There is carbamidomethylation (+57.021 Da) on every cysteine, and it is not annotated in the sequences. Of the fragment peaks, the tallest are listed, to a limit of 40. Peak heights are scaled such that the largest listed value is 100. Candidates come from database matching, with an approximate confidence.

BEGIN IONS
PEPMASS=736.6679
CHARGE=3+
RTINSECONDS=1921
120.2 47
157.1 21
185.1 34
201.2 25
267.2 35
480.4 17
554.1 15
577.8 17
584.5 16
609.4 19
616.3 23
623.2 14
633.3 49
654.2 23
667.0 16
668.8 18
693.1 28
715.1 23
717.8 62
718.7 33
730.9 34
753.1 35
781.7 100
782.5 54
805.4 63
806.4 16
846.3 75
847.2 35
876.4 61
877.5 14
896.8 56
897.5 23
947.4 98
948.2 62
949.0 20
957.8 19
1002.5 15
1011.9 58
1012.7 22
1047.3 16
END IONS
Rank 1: FFDDHKTNGAQAAGDQGLCR (prob. 90%)
Modifications: only the fixed ones | Elemental formula: C92H138N30O32S | Theoretical neutral mass: 2206.9814 Da | Explained intensity: 37% | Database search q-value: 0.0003 | Precursor neutral mass: 2206.982 Da
Ions assigned:
120.2	Imm-F
157.1	y1-18
267.2	a2
616.3	y5-17
633.3	y5
667.0	b12^2
805.4	y7
806.4	y7 isotope
876.4	y8
877.5	y8 isotope
947.4	y9
948.2	y9 isotope
957.8	y18^2

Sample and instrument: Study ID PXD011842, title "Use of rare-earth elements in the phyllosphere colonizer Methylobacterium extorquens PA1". The sample was prepared from Methylorubrum extorquens PA1. Recorded for this sample: strain: PA1; material: bacterial cells. Protease used: trypsin. The instrument was Orbitrap Fusion, and the fragmentation method was HCD. Fragments were measured at unit resolution, so match them within 0.5 m/z.